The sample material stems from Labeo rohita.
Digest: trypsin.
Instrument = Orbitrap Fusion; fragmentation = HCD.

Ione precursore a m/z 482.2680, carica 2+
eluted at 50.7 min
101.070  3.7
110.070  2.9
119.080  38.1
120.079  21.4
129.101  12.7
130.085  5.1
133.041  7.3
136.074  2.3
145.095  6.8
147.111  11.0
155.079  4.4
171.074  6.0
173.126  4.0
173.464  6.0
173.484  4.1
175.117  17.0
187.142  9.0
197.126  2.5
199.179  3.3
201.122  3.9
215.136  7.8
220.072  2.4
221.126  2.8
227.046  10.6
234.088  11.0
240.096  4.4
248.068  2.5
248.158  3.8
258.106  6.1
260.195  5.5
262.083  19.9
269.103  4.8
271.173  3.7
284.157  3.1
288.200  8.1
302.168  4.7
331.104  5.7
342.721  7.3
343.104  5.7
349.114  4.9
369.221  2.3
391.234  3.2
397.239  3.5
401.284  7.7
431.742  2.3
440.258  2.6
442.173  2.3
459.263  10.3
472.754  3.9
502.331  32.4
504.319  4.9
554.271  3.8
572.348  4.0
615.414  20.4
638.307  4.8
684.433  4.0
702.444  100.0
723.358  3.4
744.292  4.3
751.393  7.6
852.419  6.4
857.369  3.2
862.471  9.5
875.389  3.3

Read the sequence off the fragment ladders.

For the precursor at m/z 482.2680 in charge state 2+, the neutral mass is 962.521 Da.

Here is the y series, read from the C-terminus and starting from water plus a proton (19.018):
y1 175.117: +156.099 = R
y2 288.200: +113.083 = L/I
y3 401.284: +113.084 = L/I
y4 502.331: +101.047 = T
y5 615.414: +113.083 = L/I
y6 702.444: +87.030 = S
y7 862.471: +160.027 = C(+57.02)
MH+ minus the last y ion: 101.06 = T

b series, N-terminal residue first, counted from a proton (1.007):
b2 262.083: +261.076 = a gap that may be C(+57.02) + T, or M(+15.99) + N (this step gives no order)
b3 349.114: +87.031 = S

Matched to TC(cam)SITILR, 962.522 Da calc. Caveat: nothing in these steps tells L from I.

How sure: 99%
Peak annotations:
m/z 133.041: imm C(cam)
m/z 173.126: internal-SI-CO
m/z 175.117: y1
m/z 187.142: internal-IT-CO
m/z 197.126: internal-IT-H2O
m/z 201.122: internal-SI
m/z 215.136: internal-IT
m/z 220.072: internal-C(cam)S-CO
m/z 234.088: a2
m/z 248.068: internal-C(cam)S
m/z 262.083: b2
m/z 271.173: y2-NH3
m/z 284.157: internal-SIT-H2O
m/z 288.200: y2
m/z 302.168: internal-SIT
m/z 331.104: b3-H2O
m/z 342.721: y6-H2O++
m/z 349.114: b3
m/z 401.284: y3
m/z 431.742: y7++
m/z 502.331: y4
m/z 615.414: y5
m/z 684.433: y6-H2O
m/z 702.444: y6
m/z 862.471: y7